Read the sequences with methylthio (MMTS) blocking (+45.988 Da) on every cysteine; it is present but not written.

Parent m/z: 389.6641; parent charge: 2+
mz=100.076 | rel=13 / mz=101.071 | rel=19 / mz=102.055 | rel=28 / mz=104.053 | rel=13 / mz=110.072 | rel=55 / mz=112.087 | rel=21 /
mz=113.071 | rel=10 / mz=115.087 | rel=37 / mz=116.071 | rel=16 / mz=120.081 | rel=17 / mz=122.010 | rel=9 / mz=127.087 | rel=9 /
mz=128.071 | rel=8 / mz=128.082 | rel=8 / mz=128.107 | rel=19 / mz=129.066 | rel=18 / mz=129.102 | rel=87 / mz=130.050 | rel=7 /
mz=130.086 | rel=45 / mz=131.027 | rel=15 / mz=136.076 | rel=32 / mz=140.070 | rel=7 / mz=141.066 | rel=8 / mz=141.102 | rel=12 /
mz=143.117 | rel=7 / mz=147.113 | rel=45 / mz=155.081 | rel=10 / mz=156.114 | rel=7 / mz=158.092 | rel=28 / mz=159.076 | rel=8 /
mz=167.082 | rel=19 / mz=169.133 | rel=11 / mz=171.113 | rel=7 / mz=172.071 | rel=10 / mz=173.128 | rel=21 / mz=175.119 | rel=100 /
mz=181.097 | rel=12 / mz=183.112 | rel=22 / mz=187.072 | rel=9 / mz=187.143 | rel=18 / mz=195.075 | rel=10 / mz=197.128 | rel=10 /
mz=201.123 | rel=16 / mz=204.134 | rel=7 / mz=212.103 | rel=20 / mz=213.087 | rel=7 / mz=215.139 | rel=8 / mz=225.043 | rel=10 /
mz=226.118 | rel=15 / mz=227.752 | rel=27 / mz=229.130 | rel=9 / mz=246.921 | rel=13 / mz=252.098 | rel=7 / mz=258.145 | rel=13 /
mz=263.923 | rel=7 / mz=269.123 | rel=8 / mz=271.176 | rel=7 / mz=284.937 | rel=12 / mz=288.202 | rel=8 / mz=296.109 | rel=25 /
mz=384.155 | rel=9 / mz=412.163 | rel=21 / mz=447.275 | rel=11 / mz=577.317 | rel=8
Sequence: VPNGDCK
Probability: 90%
Chemical formula: C30H51N9O11S2
Mass error: -1.7 ppm
Share of listed intensity explained: 20%
Observed mass: 777.314 Da
Residues whose order the peaks leave open: V1-P2, N3-D5
Assignments: 147.113: y1 | 296.109: y2 | 197.128: b2 | 129.102: y1-H2O | 130.086: y1-NH3 | 169.133: a2

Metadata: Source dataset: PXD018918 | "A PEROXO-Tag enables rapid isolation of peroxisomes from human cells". Organism: Homo sapiens. The study introduces a peroxisome-targeted 3XHA epitope tag (PEROXO-Tag) and an anti-HA immunoprecipitation workflow for rapid isolation of peroxisomes from HEK293T cells, characterised by proteomics. The protease here was trypsin. MS/MS acquired on Q Exactive HF-X.